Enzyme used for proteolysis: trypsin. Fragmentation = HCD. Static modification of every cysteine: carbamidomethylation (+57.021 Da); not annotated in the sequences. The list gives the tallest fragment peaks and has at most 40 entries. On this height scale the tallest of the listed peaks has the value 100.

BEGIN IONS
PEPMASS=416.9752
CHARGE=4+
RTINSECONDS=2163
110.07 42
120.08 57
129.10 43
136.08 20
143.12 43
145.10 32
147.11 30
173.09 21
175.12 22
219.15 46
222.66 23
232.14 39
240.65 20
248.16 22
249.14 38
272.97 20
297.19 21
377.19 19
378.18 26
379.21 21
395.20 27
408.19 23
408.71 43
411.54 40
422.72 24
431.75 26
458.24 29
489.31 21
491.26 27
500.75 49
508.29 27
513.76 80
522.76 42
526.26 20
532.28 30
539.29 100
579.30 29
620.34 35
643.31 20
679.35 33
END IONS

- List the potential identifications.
  KHEILEASHMIQTK [confident, 99%]

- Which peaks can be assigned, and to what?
  513.76,y9-H2O²⁺
129.10,y1-H2O
110.07,imm. H
522.76,y9²⁺
249.14,b2-NH3
620.34,y5
147.11,y1
458.24,y8²⁺
579.30,y10²⁺
491.26,b4-NH3
395.20,b3
508.29,b4
378.18,b3-NH3
422.72,y7²⁺
248.16,y2
379.21,y6²⁺
489.31,y4
377.19,b3-H2O

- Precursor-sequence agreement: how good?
  The theoretical m/z is 416.9752, which gives an error of +0.1 ppm.

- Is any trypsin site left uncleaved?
  The sequence shows 1: after K1.